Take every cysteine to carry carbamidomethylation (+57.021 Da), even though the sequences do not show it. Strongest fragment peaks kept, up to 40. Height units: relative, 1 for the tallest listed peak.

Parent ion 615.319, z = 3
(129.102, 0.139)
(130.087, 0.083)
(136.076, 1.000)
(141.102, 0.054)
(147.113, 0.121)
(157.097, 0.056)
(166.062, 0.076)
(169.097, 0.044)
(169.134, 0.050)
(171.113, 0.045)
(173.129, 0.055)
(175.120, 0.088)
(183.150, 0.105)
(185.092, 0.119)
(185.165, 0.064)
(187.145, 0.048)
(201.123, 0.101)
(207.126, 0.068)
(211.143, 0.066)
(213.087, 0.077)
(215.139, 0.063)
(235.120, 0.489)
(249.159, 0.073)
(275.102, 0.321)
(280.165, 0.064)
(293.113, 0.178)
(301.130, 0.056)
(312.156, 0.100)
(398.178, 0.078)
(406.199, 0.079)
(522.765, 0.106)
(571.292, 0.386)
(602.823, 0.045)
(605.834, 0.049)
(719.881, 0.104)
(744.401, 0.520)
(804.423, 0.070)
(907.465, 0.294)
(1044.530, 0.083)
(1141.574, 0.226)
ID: (ac)-SYLSPLPHYPSQSLGR
Match confidence: 90%
Runners-up: none close
Monoisotopic mass: 1842.9264 Da; Cleavages seen: 7 of 15; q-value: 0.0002; Protein: Alternative N-terminal open reading frame of ZYX-1 (azyx-1, A0A9J5HVW4); Taxon: Caenorhabditis elegans; Precursor neutral mass: 1842.935 Da; Residues whose order the peaks leave open: S1-Y2, S4-L6, P10-G15
Peak annotations:
(129.102, 0.139) = n/a
(130.087, 0.083) = n/a
(136.076, 1.000) = Y immonium
(141.102, 0.054) = n/a
(147.113, 0.121) = n/a
(157.097, 0.056) = internal SP-28
(166.062, 0.076) = n/a
(169.097, 0.044) = n/a
(169.134, 0.050) = n/a
(171.113, 0.045) = internal LG
(173.129, 0.055) = internal LS-28
(175.120, 0.088) = y1
(183.150, 0.105) = internal PL-28
(185.092, 0.119) = internal SP
(185.165, 0.064) = n/a
(187.145, 0.048) = n/a
(201.123, 0.101) = internal LS
(207.126, 0.068) = internal PH-28
(211.143, 0.066) = internal PL
(213.087, 0.077) = n/a
(215.139, 0.063) = n/a
(235.120, 0.489) = internal PH
(249.159, 0.073) = n/a
(275.102, 0.321) = b2-18
(280.165, 0.064) = n/a
(293.113, 0.178) = b2
(301.130, 0.056) = internal HY
(312.156, 0.100) = n/a
(398.178, 0.078) = n/a
(406.199, 0.079) = b3
(522.765, 0.106) = y9^2
(571.292, 0.386) = y10^2
(602.823, 0.045) = n/a
(605.834, 0.049) = n/a
(719.881, 0.104) = y13^2
(744.401, 0.520) = y7
(804.423, 0.070) = n/a
(907.465, 0.294) = y8
(1044.530, 0.083) = y9
(1141.574, 0.226) = y10

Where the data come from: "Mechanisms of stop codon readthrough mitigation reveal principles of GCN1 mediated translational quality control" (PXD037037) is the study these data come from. The study's record names Caenorhabditis elegans and Homo sapiens. Digestion enzyme: trypsin. Instrument: Q Exactive HF, HCD.